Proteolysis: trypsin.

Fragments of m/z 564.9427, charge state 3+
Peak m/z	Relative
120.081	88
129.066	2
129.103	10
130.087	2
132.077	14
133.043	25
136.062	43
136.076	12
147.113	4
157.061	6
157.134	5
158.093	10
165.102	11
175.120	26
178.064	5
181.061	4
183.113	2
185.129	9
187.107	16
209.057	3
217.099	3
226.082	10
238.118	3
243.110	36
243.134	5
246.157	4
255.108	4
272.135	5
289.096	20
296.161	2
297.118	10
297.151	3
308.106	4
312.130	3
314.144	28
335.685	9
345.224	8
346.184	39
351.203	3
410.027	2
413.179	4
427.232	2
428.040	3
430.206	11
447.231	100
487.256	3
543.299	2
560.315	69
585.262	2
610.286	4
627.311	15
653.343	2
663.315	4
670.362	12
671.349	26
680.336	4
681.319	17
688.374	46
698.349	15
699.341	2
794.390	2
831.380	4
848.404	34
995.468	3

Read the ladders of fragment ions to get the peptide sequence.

Precursor (3+) at m/z 564.9427: neutral mass 1691.806 Da.

Start at 19.018 (water plus a proton) and follow the y series from the C-terminus:
y1 175.120: +156.102 = R
y3 346.184: +171.064 = a gap that may be G + N (this step gives no order)
y4 447.231: +101.047 = T
y5 560.315: +113.084 = L/I
y6 688.374: +128.059 = Q
y7 848.404: +160.030 = C(+57.02)
y8 995.468: +147.064 = F
The last y ion falls 697.35 short of MH+, which corresponds to an unresolved gap

b ions in order from the N-terminus, measured from a proton (1.007):
b2 243.110: +242.103 = a gap that may be N + Q (this step gives no order)
b3 314.144: +71.034 = A
b4 427.232: +113.088 = L/I
b6 627.311: +200.079 = a gap that may be A + E (this step gives no order)
b7 698.349: +71.038 = A

These singly charged ions give only part of the sequence: (242.103 Da)AL(200.079 Da)AFC(cam)QLT(171.064 Da)R. L stands for leucine or isoleucine, which have the same mass.

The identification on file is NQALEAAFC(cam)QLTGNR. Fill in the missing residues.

NQ accounts for the 242.103 gap (calc. 242.102).
EA accounts for the 200.079 gap (calc. 200.080).
GN accounts for the 171.064 gap (calc. 171.064).
The whole peptide comes to 1691.805 Da, against 1691.806 measured.

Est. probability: 99%
Peaks accounted for: [(120.081, "Imm-F"), (133.043, "Imm-C(cam)"), (157.134, "int(AL-CO)"), (158.093, "y1-NH3"), (175.120, "y1"), (185.129, "int(AL)"), (226.082, "b2-NH3"), (243.110, "b2"), (243.134, "int(LE)"), (272.135, "y2-NH3"), (289.096, "int(C(cam)Q)"), (297.118, "b3-NH3"), (308.106, "int(FC(cam))"), (314.144, "b3"), (335.685, "y6-H2O²⁺"), (346.184, "y3"), (427.232, "b4"), (430.206, "y4-NH3"), (447.231, "y4"), (560.315, "y5"), (610.286, "b6-NH3"), (627.311, "b6"), (670.362, "y6-H2O"), (671.349, "y6-NH3"), (680.336, "b7-H2O"), (681.319, "b7-NH3"), (688.374, "y6"), (698.349, "b7"), (831.380, "y7-NH3"), (848.404, "y7"), (995.468, "y8")]